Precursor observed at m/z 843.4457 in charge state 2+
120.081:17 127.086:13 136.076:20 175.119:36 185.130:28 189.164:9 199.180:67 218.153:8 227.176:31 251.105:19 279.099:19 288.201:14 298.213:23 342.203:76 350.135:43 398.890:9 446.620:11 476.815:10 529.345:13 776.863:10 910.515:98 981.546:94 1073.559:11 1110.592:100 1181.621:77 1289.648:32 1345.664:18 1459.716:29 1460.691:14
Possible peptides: {"LLDYAEAGD[Dehydrated]NIGALLR": "85%"}
PTMs: dehydration on D9; Chemical formula: C75H120N20O24; Theoretical neutral mass: 1684.8784 Da; Mass error: -0.9 ppm; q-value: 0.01; From protein: Elongation factor Tu (tuf, P33166); Location: 267-282; Observed mass: 1684.877 Da; Order not fixed by the main ion series: G8-I11, G12-L14
Peaks accounted for: immonium Y = 136.076, y1 = 175.119, AL internal = 185.130, a2 = 199.180, b2 = 227.176, DY-CO internal = 251.105, DY internal = 279.099, y2 = 288.201, ALL internal = 298.213, b3 = 342.203, DYA internal = 350.135, y5 = 529.345, y9 = 910.515, y10 = 981.546, y11 = 1110.592, y12 = 1181.621, y14 = 1459.716

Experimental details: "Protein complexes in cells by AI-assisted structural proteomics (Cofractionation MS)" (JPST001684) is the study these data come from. The material is from Bacillus subtilis subsp. subtilis str. 168. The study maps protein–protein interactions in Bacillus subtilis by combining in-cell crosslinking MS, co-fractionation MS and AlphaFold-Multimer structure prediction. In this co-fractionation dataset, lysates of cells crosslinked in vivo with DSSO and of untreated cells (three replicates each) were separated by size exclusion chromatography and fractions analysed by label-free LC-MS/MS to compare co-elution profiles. Conditions of this sample: strain: 168. The protease here was trypsin. MS used: Q Exactive.